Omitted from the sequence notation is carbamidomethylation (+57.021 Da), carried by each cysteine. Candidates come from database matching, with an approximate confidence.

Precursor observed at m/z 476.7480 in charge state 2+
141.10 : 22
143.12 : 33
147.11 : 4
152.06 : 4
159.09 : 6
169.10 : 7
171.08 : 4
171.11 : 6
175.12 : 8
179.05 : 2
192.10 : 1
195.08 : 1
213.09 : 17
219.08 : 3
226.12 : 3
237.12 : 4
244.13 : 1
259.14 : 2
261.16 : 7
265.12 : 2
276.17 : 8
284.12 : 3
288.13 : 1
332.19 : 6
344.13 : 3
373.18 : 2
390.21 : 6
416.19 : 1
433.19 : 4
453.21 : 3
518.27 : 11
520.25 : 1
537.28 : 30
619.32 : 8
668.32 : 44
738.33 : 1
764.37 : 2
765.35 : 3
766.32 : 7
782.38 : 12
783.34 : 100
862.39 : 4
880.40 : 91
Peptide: AVYTWANK [0.99]
Mods: none
Cleavages seen: 6 of 7
From protein: WD_REPEATS_REGION domain-containing protein (CELE_Y45F10D.7, O62477)
Observed mass: 951.481 Da
Residues whose order the peaks leave open: A1-V2
Annotated peaks: 143.12 [a2]; 782.38 [y6]; 518.27 [y4]; 619.32 [y5]; 261.16 [y2]; 171.11 [b2]; 332.19 [y3]; 159.09 [Imm-W]; 147.11 [y1]; 765.35 [y6-NH3]; 764.37 [y6-H2O]; 244.13 [y2-NH3]

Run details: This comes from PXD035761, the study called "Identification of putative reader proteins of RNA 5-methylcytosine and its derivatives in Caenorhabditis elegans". Derived from Caenorhabditis elegans. The sample: material: whole worm lysate, RNA bait pulldown; time: gravid adult; medium: NGM plates with E. coli HB101. Digestion protease: trypsin. Instrument used: Q Exactive. The software merged each recognised isotope cluster into one peak at charge 1.